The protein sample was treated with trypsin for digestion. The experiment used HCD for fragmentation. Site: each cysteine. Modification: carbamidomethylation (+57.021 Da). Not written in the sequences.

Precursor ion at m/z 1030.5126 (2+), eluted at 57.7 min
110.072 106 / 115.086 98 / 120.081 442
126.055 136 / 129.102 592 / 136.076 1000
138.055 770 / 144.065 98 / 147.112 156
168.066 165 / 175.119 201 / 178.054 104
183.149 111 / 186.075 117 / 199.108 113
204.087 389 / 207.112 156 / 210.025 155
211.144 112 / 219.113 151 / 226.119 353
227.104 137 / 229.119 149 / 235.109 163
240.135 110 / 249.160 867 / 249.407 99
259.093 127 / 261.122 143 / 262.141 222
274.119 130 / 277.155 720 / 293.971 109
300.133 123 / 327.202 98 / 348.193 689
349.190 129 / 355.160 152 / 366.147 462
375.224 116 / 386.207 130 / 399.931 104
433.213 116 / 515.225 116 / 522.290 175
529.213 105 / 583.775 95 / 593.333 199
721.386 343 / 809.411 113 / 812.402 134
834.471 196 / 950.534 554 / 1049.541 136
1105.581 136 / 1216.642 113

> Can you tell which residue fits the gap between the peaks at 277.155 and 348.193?
The residue matching the gap of 71.038 is alanine (A), residue mass 71.037.

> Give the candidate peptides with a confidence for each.
* YIAYMANQEAAIQAFLDK (confidence 99%)

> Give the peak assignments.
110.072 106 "unassigned" / 115.086 98 "unassigned" / 120.081 442 "immonium F"
126.055 136 "unassigned" / 129.102 592 "y1-H2O" / 136.076 1000 "immonium Y"
138.055 770 "unassigned" / 144.065 98 "unassigned" / 147.112 156 "y1"
168.066 165 "unassigned" / 175.119 201 "unassigned" / 178.054 104 "unassigned"
183.149 111 "unassigned" / 186.075 117 "unassigned" / 199.108 113 "unassigned"
204.087 389 "unassigned" / 207.112 156 "int(AY-CO)" / 210.025 155 "unassigned"
211.144 112 "unassigned" / 219.113 151 "int(AF)" / 226.119 353 "unassigned"
227.104 137 "unassigned" / 229.119 149 "int(LD)" / 235.109 163 "int(AY)"
240.135 110 "unassigned" / 249.160 867 "a2" / 249.407 99 "unassigned"
259.093 127 "unassigned" / 261.122 143 "unassigned" / 262.141 222 "y2"
274.119 130 "unassigned" / 277.155 720 "b2" / 293.971 109 "unassigned"
300.133 123 "unassigned" / 327.202 98 "unassigned" / 348.193 689 "b3"
349.190 129 "unassigned" / 355.160 152 "unassigned" / 366.147 462 "int(AYM)"
375.224 116 "y3" / 386.207 130 "unassigned" / 399.931 104 "unassigned"
433.213 116 "unassigned" / 515.225 116 "unassigned" / 522.290 175 "y4"
529.213 105 "unassigned" / 583.775 95 "unassigned" / 593.333 199 "y5"
721.386 343 "y6" / 809.411 113 "unassigned" / 812.402 134 "unassigned"
834.471 196 "y7" / 950.534 554 "unassigned" / 1049.541 136 "unassigned"
1105.581 136 "y10" / 1216.642 113 "unassigned"

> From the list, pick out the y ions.
y1, y2, y3, y4, y5, y6, y7 and y10.

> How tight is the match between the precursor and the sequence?
The calculated m/z equals 1030.5115; accordingly, the error equals +1.1 ppm.